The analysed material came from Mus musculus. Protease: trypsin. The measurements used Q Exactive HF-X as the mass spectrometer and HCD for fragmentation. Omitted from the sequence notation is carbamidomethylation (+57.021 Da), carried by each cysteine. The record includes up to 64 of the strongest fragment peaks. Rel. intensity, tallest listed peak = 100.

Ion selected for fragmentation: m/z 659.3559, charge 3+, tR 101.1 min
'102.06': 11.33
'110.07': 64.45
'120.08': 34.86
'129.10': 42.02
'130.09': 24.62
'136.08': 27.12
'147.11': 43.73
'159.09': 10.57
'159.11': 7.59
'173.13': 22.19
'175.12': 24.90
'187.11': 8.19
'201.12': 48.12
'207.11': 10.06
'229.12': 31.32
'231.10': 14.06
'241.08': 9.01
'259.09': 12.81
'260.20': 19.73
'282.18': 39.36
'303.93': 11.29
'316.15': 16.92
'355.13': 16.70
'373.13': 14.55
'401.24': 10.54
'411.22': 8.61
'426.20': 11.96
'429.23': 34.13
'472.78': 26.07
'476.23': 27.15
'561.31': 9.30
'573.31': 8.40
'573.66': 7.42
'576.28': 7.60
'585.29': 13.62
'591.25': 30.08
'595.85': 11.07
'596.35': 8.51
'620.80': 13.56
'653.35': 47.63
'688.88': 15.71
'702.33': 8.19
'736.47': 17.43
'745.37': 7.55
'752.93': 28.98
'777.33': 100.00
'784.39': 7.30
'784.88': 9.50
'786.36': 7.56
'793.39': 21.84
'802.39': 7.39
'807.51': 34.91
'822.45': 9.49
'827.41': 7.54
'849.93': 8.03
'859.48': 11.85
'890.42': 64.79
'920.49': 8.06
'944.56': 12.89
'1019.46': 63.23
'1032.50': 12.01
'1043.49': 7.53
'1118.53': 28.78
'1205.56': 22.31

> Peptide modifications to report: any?
No, there is none to report.

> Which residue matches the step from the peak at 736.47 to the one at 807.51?
Difference 71.04, in line with alanine (A) (residue mass 71.04).

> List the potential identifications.
EENVKADVFHAYLSLLK
Confidence: firm, 99%

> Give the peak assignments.
| m/z | ion |
|---|---|
| 147.11 | y1 +K |
| 260.20 | y2 +L |
| 736.47 | y6 |
| 807.51 | y7 +A |
| 944.56 | y8 +H |
| 472.78 | y8++ |
| 595.85 | y10++ +VF |
| 653.35 | y11++ +D |
| 688.88 | y12++ +A |
| 752.93 | y13++ +K |
| 859.48 | y15++ +NV |
| 259.09 | b2 +EE |
| 373.13 | b3 +N |
| 786.36 | b7 |
| 1032.50 | b9 +VF |
| 585.29 | b10++ +H |
| 620.80 | b11++ +A |
| 702.33 | b12++ +Y |
| 802.39 | b14++ +LS |
| 129.10 | y1-H2O |
| 130.09 | y1-NH3 |
| 241.08 | b2-H2O |
| 355.13 | b3-H2O |
| 576.28 | b10-H2O++ |
| 793.39 | b14-H2O++ |
| 849.93 | b15-H2O++ |
| 102.06 | a1 |
| 231.10 | a2 |
| 110.07 | imm(H) |
| 120.08 | imm(F) |
| 136.08 | imm(Y) |
Likely interfering peptide: LSVEIWDWDR/2 at m/z 659.83, with y1 175.12, b2 201.12, b4 429.23, y3 476.23, y4 591.25, y5 777.33, y6 890.42, y7 1019.46, y8 1118.53, y9 1205.56